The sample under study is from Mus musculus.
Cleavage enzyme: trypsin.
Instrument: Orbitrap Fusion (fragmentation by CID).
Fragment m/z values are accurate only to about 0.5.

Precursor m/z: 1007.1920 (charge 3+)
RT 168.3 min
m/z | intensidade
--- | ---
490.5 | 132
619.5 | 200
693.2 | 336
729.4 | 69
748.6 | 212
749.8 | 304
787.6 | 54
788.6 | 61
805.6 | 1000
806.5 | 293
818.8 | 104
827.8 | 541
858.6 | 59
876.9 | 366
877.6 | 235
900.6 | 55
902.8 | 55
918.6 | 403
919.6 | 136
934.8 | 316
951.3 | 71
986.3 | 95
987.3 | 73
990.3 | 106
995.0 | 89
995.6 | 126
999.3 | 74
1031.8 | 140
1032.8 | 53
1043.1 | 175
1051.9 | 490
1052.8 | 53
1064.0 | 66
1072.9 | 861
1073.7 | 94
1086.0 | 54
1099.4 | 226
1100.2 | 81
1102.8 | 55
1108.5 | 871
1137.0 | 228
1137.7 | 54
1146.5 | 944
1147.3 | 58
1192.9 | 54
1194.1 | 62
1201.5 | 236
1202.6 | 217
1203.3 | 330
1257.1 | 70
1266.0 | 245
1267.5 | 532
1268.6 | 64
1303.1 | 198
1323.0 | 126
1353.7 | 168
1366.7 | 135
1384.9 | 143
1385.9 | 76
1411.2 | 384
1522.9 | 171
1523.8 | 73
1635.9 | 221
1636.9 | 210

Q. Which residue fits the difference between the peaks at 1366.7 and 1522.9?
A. Measured gap 156.2 versus residue mass 156.1: a match to arginine (R).

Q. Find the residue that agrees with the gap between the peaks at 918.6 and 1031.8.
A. The gap is 113.2, which matches leucine or isoleucine (L/I), residue mass 113.1.

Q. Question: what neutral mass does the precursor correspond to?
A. 3018.554 Da, calculated as (m/z − 1.00728) × 3.

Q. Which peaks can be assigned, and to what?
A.
490.5,y2
619.5,y3
748.6,y4
805.6,y5
918.6,y6
1031.8,y7
1102.8,y8
1384.9,y11
693.2,y11++
749.8,y12++
827.8,y13++
876.9,y14++
934.8,y15++
999.3,y16++
1072.9,y17++
1146.5,y18++
1267.5,y20++
1303.1,y21++
1353.7,y22++
1411.2,y23++
729.4,b7
1366.7,b12
1522.9,b13
1635.9,b14
995.0,b18++
1051.9,b19++
1108.5,b20++
1137.0,b21++
1201.5,b22++
1266.0,b23++
1323.0,b24++
787.6,y5-H2O
900.6,y6-H2O
990.3,y16-H2O++
986.3,b18-H2O++
1099.4,b20-H2O++
818.8,b14++ or y13-H2O++
806.5,y5 iso1
919.6,y6 iso1
1032.8,y7 iso1
1385.9,y11 iso1
1523.8,b13 iso1
1636.9,b14 iso1

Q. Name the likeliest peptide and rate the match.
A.
#1 AQDTAELFFEDVRLPANALLGEENK[+229.1629]: very high

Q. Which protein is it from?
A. Long-chain specific acyl-CoA dehydrogenase, mitochondrial (Acadl, P51174), residues 255 to 279.

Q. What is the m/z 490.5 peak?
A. The annotation at m/z 490.5 is y2, which stands for the last 2 residues (NK), charge 1+.